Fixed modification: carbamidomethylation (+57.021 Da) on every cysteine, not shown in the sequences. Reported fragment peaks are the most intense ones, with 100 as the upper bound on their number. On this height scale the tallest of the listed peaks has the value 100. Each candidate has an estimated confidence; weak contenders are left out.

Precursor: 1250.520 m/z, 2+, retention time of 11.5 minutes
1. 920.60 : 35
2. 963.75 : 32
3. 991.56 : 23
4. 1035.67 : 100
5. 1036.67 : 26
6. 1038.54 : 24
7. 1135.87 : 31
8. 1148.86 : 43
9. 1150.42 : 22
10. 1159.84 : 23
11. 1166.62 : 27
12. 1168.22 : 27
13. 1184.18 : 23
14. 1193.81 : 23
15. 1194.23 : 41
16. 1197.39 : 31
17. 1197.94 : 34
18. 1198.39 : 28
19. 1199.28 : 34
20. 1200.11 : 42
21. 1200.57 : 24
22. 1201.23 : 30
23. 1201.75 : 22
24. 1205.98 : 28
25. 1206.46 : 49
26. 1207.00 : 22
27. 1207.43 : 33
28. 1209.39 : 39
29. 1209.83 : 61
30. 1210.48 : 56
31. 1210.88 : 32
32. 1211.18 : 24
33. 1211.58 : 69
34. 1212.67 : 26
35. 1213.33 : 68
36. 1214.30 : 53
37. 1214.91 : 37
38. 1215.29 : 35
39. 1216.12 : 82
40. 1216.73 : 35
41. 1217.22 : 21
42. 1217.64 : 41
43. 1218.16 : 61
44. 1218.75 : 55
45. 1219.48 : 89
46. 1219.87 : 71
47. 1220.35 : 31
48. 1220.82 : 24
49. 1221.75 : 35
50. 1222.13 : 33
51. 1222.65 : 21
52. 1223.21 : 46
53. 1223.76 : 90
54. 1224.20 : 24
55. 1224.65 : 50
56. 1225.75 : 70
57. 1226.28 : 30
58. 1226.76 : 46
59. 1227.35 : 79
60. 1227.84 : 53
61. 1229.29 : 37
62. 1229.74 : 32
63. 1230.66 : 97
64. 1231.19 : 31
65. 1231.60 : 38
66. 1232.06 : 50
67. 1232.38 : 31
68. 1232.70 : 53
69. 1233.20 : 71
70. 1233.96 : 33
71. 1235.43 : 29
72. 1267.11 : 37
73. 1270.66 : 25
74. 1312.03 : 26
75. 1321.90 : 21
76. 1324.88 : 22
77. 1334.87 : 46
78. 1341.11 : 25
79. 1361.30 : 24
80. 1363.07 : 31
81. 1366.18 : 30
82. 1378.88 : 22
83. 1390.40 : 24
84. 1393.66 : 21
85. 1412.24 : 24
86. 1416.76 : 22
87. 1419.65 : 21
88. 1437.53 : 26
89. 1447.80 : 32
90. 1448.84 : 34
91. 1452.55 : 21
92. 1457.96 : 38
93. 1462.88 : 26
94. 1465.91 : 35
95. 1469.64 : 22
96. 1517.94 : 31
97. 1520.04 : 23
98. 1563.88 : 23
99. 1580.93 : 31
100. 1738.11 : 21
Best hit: NADM(+15.99)AEDM(+15.99)QQDAIDCATQALEK [90%]
Mods: oxidation on M4 and oxidation on M8; Formula: C97H158N28O43S3; Monoisotopic mass: 2499.0200 Da; Matched intensity: 14%; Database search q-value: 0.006
Peak assignments: 920.60 y8, 1035.67 y9, 1148.86 y10, 1219.87 y11, 1334.87 y12, 1462.88 y13, 1738.11 y15, 1193.81 y21^2+, 1038.54 b9, 1166.62 b10, 1465.91 b13, 1580.93 b14, 1036.67 y9 isotope

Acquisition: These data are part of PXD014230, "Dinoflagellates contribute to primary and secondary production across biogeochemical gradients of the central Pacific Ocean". The sample: organism: marine plankton community; material: particulate biomass on filter; setting: 300 m depth; station: 5. The protease used was trypsin. Acquisition was done on Orbitrap Fusion. Fragment m/z values are accurate only to about 0.5.